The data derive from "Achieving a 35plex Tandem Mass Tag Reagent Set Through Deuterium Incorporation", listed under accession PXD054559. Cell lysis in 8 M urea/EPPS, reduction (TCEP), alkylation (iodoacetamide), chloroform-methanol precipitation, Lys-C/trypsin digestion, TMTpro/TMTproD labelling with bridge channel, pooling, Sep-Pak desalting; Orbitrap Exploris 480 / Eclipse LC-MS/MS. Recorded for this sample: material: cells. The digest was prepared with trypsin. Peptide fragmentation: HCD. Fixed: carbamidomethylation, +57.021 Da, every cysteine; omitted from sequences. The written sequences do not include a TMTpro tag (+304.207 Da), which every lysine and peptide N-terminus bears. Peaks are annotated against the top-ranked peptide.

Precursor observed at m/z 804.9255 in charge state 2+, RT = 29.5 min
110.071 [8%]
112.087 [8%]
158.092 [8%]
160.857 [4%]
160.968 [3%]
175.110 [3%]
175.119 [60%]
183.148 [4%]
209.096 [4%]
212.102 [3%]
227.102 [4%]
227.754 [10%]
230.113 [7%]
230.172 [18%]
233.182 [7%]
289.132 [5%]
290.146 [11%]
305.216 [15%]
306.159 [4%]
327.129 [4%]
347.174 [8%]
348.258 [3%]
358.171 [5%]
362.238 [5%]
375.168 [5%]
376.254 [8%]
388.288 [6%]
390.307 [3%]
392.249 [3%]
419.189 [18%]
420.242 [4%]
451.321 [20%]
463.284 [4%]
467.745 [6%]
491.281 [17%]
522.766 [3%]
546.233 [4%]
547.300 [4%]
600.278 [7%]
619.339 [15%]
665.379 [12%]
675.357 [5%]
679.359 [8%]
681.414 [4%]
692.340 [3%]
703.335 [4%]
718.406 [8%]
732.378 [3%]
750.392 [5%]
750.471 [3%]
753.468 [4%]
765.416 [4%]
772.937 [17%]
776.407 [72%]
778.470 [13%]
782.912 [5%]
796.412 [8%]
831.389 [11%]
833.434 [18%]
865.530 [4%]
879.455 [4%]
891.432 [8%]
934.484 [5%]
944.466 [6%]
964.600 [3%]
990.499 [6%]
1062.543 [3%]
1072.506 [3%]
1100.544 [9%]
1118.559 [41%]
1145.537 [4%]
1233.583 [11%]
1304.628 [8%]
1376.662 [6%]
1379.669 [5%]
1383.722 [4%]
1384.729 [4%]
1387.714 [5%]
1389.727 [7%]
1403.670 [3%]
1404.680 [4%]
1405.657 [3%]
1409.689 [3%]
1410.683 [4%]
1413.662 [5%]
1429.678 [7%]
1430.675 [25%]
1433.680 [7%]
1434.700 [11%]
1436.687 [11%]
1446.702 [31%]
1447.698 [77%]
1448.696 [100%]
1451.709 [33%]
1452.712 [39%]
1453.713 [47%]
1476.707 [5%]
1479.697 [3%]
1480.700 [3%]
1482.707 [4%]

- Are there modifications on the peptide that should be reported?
  No, nothing to report.

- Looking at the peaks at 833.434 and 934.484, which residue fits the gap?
  The difference is 101.050, which corresponds to threonine (T), residue mass 101.048.

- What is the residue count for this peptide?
  11 amino acid residues.

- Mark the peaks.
  y1 at 175.119, y2 at 306.159, y4 at 547.300, y5 at 675.357, y6 at 776.407, y7 at 891.432, y8 at 990.499, y9 at 1118.559, y10 at 1233.583, b1 at 376.254, b2 at 491.281, b3 at 619.339, b4 at 718.406, b5 at 833.434, b6 at 934.484, b7 at 1062.543, b10 at 1434.700, y1-NH3 at 158.092, y2-NH3 at 289.132, y9-H2O at 1100.544, a1 at 348.258, a2 at 463.284, parent-NH3^2+ at 796.412, internal TQQ at 358.171, Imm-R-NH3 at 112.087, whole tag at 305.216

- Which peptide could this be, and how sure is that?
  1. ADQVDTQQLMR: 90%

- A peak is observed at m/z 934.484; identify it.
  m/z 934.484 is due to b6, that is, the first 6 residues (ADQVDT), charge 1+.

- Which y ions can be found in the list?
  y1, y2, y4, y5, y6, y7, y8, y9 and y10.

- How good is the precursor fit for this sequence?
  From the calculated m/z, 804.9204, an error of +6.4 ppm follows.